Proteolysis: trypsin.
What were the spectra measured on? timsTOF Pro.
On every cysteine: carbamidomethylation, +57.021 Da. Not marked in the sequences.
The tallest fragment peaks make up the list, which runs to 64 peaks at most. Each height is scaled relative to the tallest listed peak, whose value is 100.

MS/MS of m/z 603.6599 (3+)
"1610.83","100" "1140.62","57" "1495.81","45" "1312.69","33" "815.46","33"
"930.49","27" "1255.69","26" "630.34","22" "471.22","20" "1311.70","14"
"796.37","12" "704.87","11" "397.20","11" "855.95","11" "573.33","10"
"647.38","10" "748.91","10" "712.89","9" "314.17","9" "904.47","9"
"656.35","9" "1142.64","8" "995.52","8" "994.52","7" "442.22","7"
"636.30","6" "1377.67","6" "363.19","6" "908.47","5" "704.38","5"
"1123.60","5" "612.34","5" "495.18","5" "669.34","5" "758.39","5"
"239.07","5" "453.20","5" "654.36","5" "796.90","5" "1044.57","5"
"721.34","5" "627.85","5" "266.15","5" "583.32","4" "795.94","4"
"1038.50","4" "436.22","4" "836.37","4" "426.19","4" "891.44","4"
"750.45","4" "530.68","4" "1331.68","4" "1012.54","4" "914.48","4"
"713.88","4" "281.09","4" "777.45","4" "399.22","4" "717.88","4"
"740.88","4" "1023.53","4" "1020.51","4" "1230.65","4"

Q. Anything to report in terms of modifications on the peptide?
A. No modifications to list.

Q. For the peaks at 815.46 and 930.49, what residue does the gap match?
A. It works out to 115.03, which fits aspartate (D) (residue mass 115.03).

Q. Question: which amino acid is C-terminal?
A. K, that is, lysine.

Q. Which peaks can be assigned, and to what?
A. b_3 = 314.17; y_3 = 363.19; y_5 = 573.33; y_6-H2O = 612.34; y_12++ = 627.85; y_6 = 630.34; y_13++ = 656.35; y_14-NH3++ = 704.38; y_14++ = 712.89; y_8 = 815.46; y_9 = 930.49; b_10 = 994.52; b_10 isotope = 995.52; y_11-NH3 = 1123.60; y_11 = 1140.62; y_13 = 1311.70; y_15 = 1495.81; y_16 = 1610.83

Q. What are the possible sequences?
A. VVDALGNPIDGKGPIESK - very high, 99%

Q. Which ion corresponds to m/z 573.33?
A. The m/z 573.33 peak is y_5, meaning the last 5 residues (PIESK), charge 1+.

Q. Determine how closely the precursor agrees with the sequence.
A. The deviation from the calculated m/z of 603.6633 is -5.6 ppm.

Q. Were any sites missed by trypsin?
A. 1 altogether: after K12.